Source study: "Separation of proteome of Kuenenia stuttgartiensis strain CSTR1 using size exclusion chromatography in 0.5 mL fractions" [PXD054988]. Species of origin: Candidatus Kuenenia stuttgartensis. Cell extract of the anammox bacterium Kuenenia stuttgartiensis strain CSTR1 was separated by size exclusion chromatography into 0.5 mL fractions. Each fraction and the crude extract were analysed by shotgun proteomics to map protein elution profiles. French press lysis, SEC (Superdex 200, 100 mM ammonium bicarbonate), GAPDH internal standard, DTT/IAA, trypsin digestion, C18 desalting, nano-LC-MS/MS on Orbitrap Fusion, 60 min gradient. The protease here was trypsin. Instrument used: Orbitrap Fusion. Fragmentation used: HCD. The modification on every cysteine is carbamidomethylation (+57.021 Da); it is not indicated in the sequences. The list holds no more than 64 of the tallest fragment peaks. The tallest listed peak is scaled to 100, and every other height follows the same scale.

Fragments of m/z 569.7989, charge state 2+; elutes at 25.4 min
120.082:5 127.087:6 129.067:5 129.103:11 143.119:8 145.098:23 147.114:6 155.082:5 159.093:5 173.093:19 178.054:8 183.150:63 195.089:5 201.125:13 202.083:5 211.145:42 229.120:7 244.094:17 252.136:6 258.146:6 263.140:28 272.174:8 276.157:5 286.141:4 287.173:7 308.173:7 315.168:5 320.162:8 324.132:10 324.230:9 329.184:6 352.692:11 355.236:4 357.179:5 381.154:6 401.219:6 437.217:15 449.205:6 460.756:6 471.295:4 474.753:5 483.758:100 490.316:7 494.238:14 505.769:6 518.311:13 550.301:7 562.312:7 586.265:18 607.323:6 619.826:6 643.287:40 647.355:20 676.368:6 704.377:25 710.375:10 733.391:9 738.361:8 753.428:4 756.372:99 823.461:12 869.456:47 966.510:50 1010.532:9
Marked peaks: 263.140 -> y2 +PF, 320.162 -> y3 +G, 449.205 -> y4 +E, 586.265 -> y5 +H, 643.287 -> y6 +G, 756.372 -> y7 +L, 869.456 -> y8 +L, 966.510 -> y9 +P, 483.758 -> y9++, 173.093 -> b2 +AT, 738.361 -> y7-H2O, 474.753 -> y9-H2O++, 155.082 -> b2-H2O, 252.136 -> b3-H2O, 401.219 -> b8-H2O++, 145.098 -> a2, 183.150 -> int PL-CO, 195.089 -> int GH, 211.145 -> int PL, 308.173 -> int LGH, 324.132 -> int GHE, 324.230 -> int PLL, 381.154 -> int GHEG, 437.217 -> int LGHE, 518.311 -> int PLLGH, 647.355 -> int PLLGHE, 120.082 -> imm(F)
First choice: ATPLLGHEGPF, near certain
Elemental formula: C53H79N13O15; Backbone bonds with an ion: 8 of 10; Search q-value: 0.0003; Source protein: Putative cytochrome b6 (qcrB, Q1Q5P0); Protein positions: 183-193; Species: Kuenenia stuttgartiensis; Measured neutral mass: 1137.583 Da